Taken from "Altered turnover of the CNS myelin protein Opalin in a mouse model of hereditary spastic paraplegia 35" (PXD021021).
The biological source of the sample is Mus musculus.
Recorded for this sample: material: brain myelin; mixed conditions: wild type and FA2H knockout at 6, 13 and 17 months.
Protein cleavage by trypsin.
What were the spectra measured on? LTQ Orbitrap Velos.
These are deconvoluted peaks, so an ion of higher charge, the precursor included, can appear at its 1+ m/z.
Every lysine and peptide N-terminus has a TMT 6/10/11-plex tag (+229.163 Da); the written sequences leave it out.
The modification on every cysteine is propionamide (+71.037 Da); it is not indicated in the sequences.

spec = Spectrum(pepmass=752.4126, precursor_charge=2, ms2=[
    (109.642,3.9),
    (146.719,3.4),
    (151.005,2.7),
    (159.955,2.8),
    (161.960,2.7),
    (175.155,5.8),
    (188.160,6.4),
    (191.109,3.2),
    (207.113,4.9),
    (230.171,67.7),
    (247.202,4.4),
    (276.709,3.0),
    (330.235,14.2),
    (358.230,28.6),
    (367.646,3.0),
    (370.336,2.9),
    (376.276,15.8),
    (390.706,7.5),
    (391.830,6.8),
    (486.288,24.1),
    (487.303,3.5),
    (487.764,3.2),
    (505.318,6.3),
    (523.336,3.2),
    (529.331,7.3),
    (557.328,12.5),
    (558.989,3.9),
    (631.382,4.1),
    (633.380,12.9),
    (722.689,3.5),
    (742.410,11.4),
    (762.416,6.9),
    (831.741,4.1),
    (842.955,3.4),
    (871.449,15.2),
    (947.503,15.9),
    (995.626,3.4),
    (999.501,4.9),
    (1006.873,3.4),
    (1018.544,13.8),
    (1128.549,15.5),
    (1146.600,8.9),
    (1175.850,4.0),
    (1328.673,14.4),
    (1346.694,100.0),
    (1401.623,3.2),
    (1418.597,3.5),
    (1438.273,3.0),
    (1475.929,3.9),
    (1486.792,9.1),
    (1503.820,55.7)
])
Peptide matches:
1. QQAGQEQEK	firm
Mods: only the fixed ones; Elemental formula: C57[13C]8H108N16[15N]2O22; Calculated mass: 1502.8095 Da; From protein: Outer kinetochore KNL1 complex subunit ZWINT (Zwint, Q9CQU5); Neutral mass: 1502.811 Da
Marked peaks:
376.276,y1+
505.318,y2+
633.380,y3+
762.416,y4+
947.503,y6+
1018.544,y7+
1146.600,y8+
358.230,b1+
486.288,b2+
557.328,b3+
742.410,b5+
871.449,b6+
999.501,b7+
1128.549,b8+
487.303,y2-H2O+
330.235,a1+
529.331,a3+
1503.820,p+
230.171,whole tag